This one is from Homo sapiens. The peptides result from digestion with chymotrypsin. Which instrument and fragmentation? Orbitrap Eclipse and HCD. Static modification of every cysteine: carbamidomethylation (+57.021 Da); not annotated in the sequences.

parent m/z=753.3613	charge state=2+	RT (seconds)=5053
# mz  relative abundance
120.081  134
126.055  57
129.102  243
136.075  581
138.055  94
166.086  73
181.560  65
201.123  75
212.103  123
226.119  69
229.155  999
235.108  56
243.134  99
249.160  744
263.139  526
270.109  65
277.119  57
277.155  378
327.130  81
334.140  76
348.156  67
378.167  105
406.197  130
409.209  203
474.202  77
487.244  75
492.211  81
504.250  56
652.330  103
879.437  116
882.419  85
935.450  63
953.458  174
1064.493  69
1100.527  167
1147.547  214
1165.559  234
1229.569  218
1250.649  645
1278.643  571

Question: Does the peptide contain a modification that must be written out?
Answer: No, none to report.

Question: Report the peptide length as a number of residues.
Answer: 13 residues.

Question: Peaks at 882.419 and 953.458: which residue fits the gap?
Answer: Gap 71.039: alanine (A), residue mass 71.037.

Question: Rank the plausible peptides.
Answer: YLEFAETGSVKDF
Confidence in the match: 0.99

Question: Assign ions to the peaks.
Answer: 166.086: y1, 409.209: y3, 652.330: y6, 882.419: y8, 953.458: y9, 1100.527: y10, 1229.569: y11, 277.155: b2, 406.197: b3, 935.450: y9-H2O, 249.160: a2, 348.156: internal EFA, 120.081: Imm-F, 136.075: Imm-Y

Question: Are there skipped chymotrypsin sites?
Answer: 3 skipped, after Y1, L2 and F4.

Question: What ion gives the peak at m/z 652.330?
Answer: m/z 652.330 represents y6, namely the last 6 residues (GSVKDF), charge 1+.

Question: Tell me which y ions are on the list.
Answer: y1, y3, y6, y8, y9, y10 and y11.

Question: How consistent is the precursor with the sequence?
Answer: A theoretical m/z of 753.3616 puts the error at -0.4 ppm.